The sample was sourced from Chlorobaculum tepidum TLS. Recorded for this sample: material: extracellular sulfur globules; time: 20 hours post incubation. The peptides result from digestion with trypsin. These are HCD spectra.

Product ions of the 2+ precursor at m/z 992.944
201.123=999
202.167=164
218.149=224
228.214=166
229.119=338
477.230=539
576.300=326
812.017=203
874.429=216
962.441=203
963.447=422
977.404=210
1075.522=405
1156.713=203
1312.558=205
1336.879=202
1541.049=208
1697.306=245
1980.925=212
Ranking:
1) DIADAM(+15.99)NYIEEQVGSDAK, high
Mods: oxidation on M6
Theoretical neutral mass: 1983.8732 Da
Cleavages seen: 6 of 17
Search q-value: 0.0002
Source protein: Cell division protein FtsZ (ftsZ, Q8KGD8)
Protein's organism: Chlorobaculum tepidum
Order taken from the database: D1-I2, A3-Y8, E10-Q12, G14-D16, A17-K18
Peak annotations:
- a2+, 201.123
- y2+, 218.149
- b2+, 229.119
- y5+, 477.230
- y6+, 576.300
- y9+, 962.441
- y10+, 1075.522